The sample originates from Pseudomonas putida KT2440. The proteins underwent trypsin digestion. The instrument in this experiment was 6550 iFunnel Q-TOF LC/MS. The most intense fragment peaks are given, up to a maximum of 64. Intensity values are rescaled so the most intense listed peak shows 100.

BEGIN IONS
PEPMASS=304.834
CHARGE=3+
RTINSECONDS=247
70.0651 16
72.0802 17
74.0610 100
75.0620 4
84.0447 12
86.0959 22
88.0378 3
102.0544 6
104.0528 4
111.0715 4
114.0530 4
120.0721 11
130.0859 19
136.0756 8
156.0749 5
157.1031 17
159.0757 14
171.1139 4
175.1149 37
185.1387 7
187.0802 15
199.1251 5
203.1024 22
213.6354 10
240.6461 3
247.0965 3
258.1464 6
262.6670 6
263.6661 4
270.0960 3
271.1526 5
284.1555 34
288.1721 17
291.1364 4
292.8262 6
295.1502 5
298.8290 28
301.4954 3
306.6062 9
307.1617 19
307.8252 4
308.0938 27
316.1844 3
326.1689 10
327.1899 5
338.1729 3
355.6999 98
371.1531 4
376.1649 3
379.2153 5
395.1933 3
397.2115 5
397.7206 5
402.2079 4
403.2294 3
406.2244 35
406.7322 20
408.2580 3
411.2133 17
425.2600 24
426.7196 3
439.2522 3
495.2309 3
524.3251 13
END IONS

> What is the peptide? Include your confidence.
TTGEVHLR, 99%

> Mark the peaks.
Imm-V 72.0802, a1 74.0610, Imm-E-H2O 84.0447, Imm-L/I 86.0959, Imm-E 102.0544, internal TG 159.0757, b2 203.1024, y4 2+ 262.6670, y7 3+ 271.1526, prec-H2O 3+ 298.8290, y5 2+ 327.1899, y6 2+ 355.6999, b4-H2O 371.1531, y7 2+ 406.2244, y3 425.2600, y4 524.3251